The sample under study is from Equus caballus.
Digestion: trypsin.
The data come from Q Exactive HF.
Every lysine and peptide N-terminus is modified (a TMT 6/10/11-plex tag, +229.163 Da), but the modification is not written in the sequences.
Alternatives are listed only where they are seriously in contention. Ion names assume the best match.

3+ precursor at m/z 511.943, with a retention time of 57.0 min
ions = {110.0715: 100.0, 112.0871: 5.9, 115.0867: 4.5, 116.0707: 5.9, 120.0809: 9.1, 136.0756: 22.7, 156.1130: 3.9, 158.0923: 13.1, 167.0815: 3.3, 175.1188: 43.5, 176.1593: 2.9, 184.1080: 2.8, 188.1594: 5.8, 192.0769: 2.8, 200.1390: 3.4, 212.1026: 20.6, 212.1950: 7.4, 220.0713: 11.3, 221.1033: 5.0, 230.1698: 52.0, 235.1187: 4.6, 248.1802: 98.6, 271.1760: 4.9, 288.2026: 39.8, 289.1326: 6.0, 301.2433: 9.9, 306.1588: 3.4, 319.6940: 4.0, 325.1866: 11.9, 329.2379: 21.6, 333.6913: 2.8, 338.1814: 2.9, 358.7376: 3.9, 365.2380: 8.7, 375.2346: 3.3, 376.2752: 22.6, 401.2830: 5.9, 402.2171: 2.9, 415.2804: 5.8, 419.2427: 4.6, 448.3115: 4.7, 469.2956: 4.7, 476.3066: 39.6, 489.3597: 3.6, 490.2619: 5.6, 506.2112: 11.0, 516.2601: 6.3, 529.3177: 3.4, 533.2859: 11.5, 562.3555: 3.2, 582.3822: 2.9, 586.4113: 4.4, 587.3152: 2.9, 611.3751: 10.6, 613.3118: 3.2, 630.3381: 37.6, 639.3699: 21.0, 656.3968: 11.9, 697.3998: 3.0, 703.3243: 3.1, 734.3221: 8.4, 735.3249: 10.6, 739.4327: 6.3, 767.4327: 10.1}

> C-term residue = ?
The residue is arginine (R).

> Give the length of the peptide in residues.
Residues: 10.

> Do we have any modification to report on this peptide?
No modification to report.

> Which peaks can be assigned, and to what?
y1 175.1188
y2 306.1588
y3 419.2427
y4 533.2859
y5 630.3381
b1 329.2379
b2 476.3066
b3 639.3699
b4 767.4327
y1-NH3 158.0923
y2-NH3 289.1326
y3-NH3 402.2171
y4-NH3 516.2601
y5-NH3 613.3118
a1 301.2433
a2 448.3115
a3 611.3751
a4 739.4327
int PN-CO 184.1080
int PN 212.1026
int HP 235.1187
int PNL 325.1866
imm H 110.0715
imm R-NH3 112.0871
imm F 120.0809
imm Y 136.0756
cleaved tag 230.1698

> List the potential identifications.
{"VFYQHPNLMR": "very high, 99%"}